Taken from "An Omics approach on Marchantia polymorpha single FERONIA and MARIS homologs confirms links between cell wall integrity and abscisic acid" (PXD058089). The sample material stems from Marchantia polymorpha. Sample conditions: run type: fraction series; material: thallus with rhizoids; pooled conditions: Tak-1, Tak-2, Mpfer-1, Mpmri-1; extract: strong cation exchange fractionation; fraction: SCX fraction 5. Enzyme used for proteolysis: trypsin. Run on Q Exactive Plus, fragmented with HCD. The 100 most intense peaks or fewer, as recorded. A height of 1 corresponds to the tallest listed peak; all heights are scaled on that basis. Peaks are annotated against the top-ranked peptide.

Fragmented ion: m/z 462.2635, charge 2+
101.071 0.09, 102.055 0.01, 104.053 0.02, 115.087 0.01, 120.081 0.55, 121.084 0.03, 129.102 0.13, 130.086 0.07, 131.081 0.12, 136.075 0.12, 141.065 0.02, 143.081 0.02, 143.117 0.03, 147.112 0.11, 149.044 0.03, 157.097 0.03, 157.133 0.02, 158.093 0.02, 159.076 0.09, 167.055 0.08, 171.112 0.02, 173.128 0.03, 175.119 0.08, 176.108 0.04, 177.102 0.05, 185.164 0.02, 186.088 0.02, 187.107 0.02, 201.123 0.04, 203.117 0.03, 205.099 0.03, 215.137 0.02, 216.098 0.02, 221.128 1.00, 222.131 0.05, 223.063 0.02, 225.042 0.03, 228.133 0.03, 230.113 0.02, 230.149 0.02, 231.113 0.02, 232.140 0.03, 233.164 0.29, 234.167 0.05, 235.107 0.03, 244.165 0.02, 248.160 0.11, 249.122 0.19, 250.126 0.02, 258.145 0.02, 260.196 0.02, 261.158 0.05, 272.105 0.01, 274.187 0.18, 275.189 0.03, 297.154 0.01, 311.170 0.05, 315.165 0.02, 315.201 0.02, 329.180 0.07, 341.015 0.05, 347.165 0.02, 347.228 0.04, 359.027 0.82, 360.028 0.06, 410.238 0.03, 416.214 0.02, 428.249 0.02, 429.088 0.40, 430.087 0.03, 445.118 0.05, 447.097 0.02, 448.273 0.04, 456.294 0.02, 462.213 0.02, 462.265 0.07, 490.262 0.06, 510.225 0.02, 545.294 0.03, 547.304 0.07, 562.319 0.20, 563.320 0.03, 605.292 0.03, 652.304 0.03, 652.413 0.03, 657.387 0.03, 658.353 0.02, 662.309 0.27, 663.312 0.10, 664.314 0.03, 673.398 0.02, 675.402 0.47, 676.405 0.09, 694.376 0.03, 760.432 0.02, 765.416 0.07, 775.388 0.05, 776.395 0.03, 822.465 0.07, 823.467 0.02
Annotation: 221.13 a2, 120.08 F immonium, 675.40 y6, 562.32 y5, 249.12 b2, 129.10 y1-H2O, 147.11 y1, 248.16 y2, 676.41 y6+i, 462.27 precursor²⁺, 329.18 INT internal, 130.09 y1-NH3, 822.47 y7, 222.13 a2+i, 311.17 INT-H2O internal, 448.27 y4, 347.23 y3, 545.29 y5-NH3, 121.08 F immonium+i, 563.32 y5+i, 657.39 y6-H2O, 250.13 b2+i, 230.15 y2-H2O, 416.21 NTVT internal, 231.11 b2-H2O, 823.47 y7+i, 315.17 NTV internal, 428.25 INTV internal, 658.35 b6-H2O, 297.15 NTV-H2O internal
Hits:
* TFINTVTK (confidence 0.99)
Elemental formula: C42H70N10O13
Calculated monoisotopic mass: 922.5124 Da
Mass error: +0.1 ppm
Matched intensity: 46%
Bonds covered: 7 of 7
Species: Marchantia polymorpha
Residues whose order the peaks leave open: none